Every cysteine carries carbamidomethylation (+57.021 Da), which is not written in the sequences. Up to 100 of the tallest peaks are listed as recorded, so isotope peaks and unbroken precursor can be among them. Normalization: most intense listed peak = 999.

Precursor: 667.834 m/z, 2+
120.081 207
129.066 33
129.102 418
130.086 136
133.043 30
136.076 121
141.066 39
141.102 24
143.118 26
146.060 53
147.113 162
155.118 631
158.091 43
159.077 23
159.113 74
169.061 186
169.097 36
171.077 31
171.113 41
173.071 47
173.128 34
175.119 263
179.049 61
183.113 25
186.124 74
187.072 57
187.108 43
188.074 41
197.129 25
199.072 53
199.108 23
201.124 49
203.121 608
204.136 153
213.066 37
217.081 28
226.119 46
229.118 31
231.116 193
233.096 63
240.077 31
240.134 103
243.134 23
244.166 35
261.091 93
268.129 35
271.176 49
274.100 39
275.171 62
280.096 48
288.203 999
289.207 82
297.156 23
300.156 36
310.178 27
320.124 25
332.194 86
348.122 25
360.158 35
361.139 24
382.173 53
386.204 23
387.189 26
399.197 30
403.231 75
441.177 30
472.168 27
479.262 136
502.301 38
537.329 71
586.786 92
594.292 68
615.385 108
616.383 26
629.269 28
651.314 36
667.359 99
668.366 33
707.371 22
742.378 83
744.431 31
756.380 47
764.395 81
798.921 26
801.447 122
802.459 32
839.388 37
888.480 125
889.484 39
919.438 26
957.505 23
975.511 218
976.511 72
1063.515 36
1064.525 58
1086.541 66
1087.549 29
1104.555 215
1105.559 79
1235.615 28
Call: VMESSGELVDIR
Probability correct: 99%
Modified residues: none; Matched intensity: 49%; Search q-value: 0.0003; Stretches of unproven order: V1-M2
Ions assigned:
mz,ion
288.203,y(2)
203.121,a(2)
175.119,y(1)
975.511,y(9)
1104.555,y(10)
231.116,b(2)
169.061,int(GE-H2O)
888.480,y(8)
801.447,y(7)
615.385,y(5)
261.091,int(ME)
289.207,y(2) isotope
1105.559,y(10) isotope
403.231,y(3)
976.511,y(9) isotope
1086.541,y(10)-H2O
233.096,int(ME-CO)
187.072,int(GE)
199.072,int(ES-H2O)
271.176,y(2)-NH3
201.124,int(DI-CO)
158.091,y(1)-NH3
889.484,y(8) isotope
502.301,y(4)
300.156,int(GEL)
360.158,b(3)
229.118,int(DI)
744.431,y(6)
1087.549,y(10)-H2O isotope
217.081,int(ES)
616.383,y(5) isotope
387.189,int(SGEL)
348.122,int(MES)
243.134,int(EL)
957.505,y(9)-H2O
386.204,y(3)-NH3
159.077,int(GE-CO)

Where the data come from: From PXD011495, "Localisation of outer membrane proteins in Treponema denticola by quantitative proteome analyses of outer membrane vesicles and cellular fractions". In terms of species, the sample is from Treponema denticola ATCC 35405. Label-free proteomics of Treponema denticola outer membrane vesicles and cellular fractions to localise outer membrane proteins and lipoproteins. Whole cell samples are compared with other fractions across replicates. The protein sample was treated with trypsin for digestion. Which instrument and fragmentation? Q Exactive and HCD.